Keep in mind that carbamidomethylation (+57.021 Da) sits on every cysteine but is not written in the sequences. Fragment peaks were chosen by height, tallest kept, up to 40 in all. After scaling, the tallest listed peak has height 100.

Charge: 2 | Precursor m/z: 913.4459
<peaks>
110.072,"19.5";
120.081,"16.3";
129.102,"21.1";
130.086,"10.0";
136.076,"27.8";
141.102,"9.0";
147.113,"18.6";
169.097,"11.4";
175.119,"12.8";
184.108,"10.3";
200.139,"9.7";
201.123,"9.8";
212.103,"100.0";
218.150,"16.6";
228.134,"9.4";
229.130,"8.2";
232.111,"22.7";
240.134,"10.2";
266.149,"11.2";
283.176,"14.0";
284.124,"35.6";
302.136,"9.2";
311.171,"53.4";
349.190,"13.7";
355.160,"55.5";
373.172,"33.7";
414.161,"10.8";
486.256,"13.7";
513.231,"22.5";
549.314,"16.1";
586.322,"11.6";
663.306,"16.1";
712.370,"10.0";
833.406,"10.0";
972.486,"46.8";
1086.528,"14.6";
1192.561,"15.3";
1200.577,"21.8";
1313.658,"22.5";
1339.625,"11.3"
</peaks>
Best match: SDPNVLNNPYYSLMAK
Certainty: very high, 99%
Modifications: none
Monoisotopic mass: 1824.8716 Da
Share of listed intensity explained: 41%
Bonds covered: 9 of 15
Measured neutral mass: 1824.877 Da
Residues the ladder does not order: S1-N4, P9-Y10, Y11-L13
Fragment assignments:
<peaks>
110.072,"19.5" [?];
120.081,"16.3" [?];
129.102,"21.1" [y1-H2O];
130.086,"10.0" [y1-NH3];
136.076,"27.8" [imm. Y];
141.102,"9.0" [?];
147.113,"18.6" [y1];
169.097,"11.4" [?];
175.119,"12.8" [?];
184.108,"10.3" [?];
200.139,"9.7" [y2-H2O];
201.123,"9.8" [y2-NH3];
212.103,"100.0" [?];
218.150,"16.6" [y2];
228.134,"9.4" [?];
229.130,"8.2" [?];
232.111,"22.7" [?];
240.134,"10.2" [?];
266.149,"11.2" [?];
283.176,"14.0" [?];
284.124,"35.6" [?];
302.136,"9.2" [?];
311.171,"53.4" [int PNV];
349.190,"13.7" [y3];
355.160,"55.5" [?];
373.172,"33.7" [?];
414.161,"10.8" [b4];
486.256,"13.7" [?];
513.231,"22.5" [b5];
549.314,"16.1" [?];
586.322,"11.6" [?];
663.306,"16.1" [?];
712.370,"10.0" [y6];
833.406,"10.0" [?];
972.486,"46.8" [y8];
1086.528,"14.6" [y9];
1192.561,"15.3" [?];
1200.577,"21.8" [y10];
1313.658,"22.5" [y11];
1339.625,"11.3" [?]
</peaks>

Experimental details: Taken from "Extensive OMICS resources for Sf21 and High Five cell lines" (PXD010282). Species in the dataset: Spodoptera frugiperda and Trichoplusia ni. Experimental condition: strain: Sf21; material: cells; extract: tryptic peptides, high pH reversed-phase prefractionated; method: MaxQuant Andromeda peak list, HCD FTMS. Enzyme used for proteolysis: trypsin. These are deconvoluted peaks, so an ion of higher charge, the precursor included, can appear at its 1+ m/z.